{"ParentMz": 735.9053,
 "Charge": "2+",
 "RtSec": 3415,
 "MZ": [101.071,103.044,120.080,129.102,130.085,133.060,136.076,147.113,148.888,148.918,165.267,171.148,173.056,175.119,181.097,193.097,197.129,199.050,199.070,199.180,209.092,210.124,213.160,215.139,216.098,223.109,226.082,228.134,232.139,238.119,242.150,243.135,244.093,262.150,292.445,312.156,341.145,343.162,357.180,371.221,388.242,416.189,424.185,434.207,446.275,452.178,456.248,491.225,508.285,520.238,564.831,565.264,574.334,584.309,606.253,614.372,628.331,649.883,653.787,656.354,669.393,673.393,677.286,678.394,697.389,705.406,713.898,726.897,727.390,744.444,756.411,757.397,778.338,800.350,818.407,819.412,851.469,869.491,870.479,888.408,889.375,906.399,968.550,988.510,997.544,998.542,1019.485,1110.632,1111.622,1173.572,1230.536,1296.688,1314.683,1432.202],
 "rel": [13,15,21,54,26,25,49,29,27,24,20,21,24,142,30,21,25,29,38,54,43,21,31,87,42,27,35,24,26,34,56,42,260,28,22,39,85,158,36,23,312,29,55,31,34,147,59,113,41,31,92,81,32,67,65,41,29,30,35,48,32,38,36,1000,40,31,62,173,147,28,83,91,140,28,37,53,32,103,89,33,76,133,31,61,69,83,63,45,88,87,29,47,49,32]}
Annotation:
mz,ion
101.071,immonium Q
173.056,b2
175.119,y1
197.129,internal-LT-H2O
213.160,internal-VL
215.139,internal-LT
216.098,a3
226.082,b3-H2O
228.134,internal-GAV
242.150,internal-LQ
244.093,b3
343.162,b4
371.221,y3-NH3
388.242,y3
456.248,b5
508.285,y9^2+
564.831,y10^2+
584.309,b6
614.372,y11^2+
649.883,y12^2+
656.354,y6-NH3
669.393,y13-H2O^2+
678.394,y13^2+
697.389,b7
726.897,p-H2O^2+
727.390,p-NH3^2+
756.411,y7-H2O
757.397,y7-NH3
851.469,b9-H2O
869.491,y8-H2O
870.479,y8-NH3
968.550,b10
997.544,y9-H2O
998.542,y9-NH3
1110.632,y10-H2O
1111.622,y10-NH3
1296.688,b13
Potential peptides:
1. DGAVLQLTAVDGRR - confident, 99%
Mods: none; Elemental formula: C61H107N21O21; Calculated monoisotopic mass: 1469.7950 Da; Precursor mass error: +0.7 ppm; Intensity explained: 59%; Cleavages seen: 10 of 13; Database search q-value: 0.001; Source protein: AAA+ ATPase domain-containing protein (KIW84_050337, A0A9D5A987); Position in protein: 155-168; Measured neutral mass: 1469.796 Da

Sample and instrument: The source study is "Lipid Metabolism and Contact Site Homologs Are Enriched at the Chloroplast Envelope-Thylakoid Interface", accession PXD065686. Organism(s): Lathyrus oleraceus. Sample conditions: material: chloroplast membrane fraction; extract: sucrose gradient membrane fraction, in-gel tryptic digest. Proteins were cut into peptides with trypsin. Source instrument: Orbitrap Eclipse.